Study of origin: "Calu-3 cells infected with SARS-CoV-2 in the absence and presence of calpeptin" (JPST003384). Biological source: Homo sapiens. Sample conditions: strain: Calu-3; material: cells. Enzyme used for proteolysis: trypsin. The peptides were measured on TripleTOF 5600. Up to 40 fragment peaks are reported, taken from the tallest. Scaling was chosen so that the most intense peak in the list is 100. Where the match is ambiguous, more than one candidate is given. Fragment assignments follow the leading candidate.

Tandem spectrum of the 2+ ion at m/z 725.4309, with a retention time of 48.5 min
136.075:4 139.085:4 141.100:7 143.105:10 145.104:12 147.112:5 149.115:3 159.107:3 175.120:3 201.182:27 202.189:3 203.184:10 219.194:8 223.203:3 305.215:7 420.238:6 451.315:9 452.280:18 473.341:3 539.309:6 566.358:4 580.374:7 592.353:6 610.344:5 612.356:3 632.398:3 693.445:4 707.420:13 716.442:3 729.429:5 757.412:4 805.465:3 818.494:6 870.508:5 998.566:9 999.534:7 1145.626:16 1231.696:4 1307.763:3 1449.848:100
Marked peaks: 451.315 = y1, 693.445 = y3, 998.566 = y6, 452.280 = b1, 539.309 = b2, 610.344 = b3, 757.412 = b4, 870.508 = b5, 999.534 = b6, 1449.848 = prec
Proposed peptide: (itraq8)-FSAFLEK(itraq8)
Match probability: 99%
Alternative assignments: none found
Elemental formula: C55[13C]14H108N14[15N]2O17 | Theoretical neutral mass: 1448.8489 Da | Precursor mass error: -1.1 ppm | Explained intensity: 46% | Source protein: Glycogen phosphorylase, brain form (PYGB, P11216) | Species: Homo sapiens